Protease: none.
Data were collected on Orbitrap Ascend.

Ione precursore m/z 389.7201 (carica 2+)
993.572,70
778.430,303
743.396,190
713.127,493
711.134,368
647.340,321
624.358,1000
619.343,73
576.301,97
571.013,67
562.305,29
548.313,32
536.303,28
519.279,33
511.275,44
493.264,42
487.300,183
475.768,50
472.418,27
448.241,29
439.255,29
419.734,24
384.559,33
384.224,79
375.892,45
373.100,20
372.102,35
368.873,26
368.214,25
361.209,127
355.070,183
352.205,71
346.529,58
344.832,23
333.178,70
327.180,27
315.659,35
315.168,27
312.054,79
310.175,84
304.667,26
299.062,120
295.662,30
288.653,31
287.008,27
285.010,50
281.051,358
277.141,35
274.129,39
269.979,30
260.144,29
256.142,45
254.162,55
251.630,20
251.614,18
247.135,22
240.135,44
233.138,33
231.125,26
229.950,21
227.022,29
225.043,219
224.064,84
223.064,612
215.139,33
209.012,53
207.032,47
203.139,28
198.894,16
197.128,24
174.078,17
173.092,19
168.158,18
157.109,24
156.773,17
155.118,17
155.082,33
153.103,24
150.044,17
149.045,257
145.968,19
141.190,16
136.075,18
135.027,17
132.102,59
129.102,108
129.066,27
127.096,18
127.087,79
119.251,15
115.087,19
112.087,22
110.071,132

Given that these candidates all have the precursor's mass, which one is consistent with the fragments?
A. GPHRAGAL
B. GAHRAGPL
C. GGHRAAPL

A
b and y ions matched: 12 for A, 6 for B and 3 for C.

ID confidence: 99%
Peak assignments: y1 = 132.102, y2 = 203.139, y5 = 487.300, y6 = 624.358, y7 2+ = 361.209, b2 = 155.082, b4 = 448.241, b5 = 519.279, b5 2+ = 260.144, b6 = 576.301, b6 2+ = 288.653, b7 = 647.340, b3-H2O = 274.129, b5-NH3 2+ = 251.630, b7-H2O 2+ = 315.168, b7-NH3 2+ = 315.659, a2 = 127.087, a7 = 619.343, parent = 778.430, imm H = 110.071, imm R-NH3 = 112.087